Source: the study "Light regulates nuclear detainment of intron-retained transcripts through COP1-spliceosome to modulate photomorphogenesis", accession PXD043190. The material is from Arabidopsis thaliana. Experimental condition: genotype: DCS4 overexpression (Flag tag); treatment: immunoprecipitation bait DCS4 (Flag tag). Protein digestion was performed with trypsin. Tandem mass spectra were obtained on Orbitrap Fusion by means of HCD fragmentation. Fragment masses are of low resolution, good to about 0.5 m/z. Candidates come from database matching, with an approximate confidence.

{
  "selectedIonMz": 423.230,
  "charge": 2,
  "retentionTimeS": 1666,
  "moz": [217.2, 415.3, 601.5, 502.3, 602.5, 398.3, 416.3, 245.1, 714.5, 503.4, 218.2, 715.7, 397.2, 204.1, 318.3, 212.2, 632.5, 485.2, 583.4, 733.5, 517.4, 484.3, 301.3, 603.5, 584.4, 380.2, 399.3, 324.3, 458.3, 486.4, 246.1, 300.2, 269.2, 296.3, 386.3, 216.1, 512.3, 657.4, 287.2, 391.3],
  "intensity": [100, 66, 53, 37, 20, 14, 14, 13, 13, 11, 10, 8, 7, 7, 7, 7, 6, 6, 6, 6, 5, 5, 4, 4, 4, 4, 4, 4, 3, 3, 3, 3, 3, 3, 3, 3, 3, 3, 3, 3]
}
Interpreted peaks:
ion	m/z
y2	204.1
y3	318.3
y4	415.3
y5	502.3
y6	601.5
y7	714.5
b2	245.1
y3-H2O	300.2
y4-NH3	398.3
y5-H2O	484.3
y5-NH3	485.2
y6-H2O	583.4
a2	217.2
y4-NH3 isotope	399.3
y4 isotope	416.3
y5 isotope	503.4
y6 isotope	602.5
y7 isotope	715.7
Putative IDs: {"MIVSPNGK": "99%"}
Mods: none; Theoretical neutral mass: 844.4477 Da; Intensity explained: 81%; Bonds covered: 6 of 7; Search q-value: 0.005